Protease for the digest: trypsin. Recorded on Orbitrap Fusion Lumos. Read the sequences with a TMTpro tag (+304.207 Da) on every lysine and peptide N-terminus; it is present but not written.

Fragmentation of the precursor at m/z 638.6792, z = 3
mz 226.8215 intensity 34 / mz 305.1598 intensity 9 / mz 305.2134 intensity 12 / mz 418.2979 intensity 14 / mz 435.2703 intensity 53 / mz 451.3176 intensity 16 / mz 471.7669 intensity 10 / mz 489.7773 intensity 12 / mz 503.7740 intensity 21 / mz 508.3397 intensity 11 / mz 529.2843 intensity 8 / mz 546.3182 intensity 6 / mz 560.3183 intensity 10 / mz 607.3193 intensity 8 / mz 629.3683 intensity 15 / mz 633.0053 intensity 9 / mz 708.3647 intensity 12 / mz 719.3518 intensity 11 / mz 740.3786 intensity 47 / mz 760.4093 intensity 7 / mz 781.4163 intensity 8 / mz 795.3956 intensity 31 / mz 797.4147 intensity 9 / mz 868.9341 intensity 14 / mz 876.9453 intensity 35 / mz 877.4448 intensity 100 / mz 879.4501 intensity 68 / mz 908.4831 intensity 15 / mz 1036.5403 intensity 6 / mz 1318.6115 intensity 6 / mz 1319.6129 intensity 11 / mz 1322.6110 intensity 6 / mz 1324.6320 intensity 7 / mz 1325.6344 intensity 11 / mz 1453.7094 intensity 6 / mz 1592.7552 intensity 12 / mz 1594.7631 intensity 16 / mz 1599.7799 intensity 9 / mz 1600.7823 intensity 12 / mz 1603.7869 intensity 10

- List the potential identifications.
  RQGMTQISTGDLFR
Chance of being right: 0.99
Lower-ranked matches: nothing close

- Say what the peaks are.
  305.1598 -> y2-NH3, 305.2134 -> whole tag, 435.2703 -> y3, 503.7740 -> b6++, 560.3183 -> b7++, 607.3193 -> y5, 629.3683 -> b3-NH3, 633.0053 -> precursor-NH3+++, 708.3647 -> y6, 740.3786 -> b11++, 760.4093 -> b4-NH3, 795.3956 -> y7, 908.4831 -> y8, 1036.5403 -> y9, 1453.7094 -> y13

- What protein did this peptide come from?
  Adenylate kinase (adk, P61115), residues 23 to 36.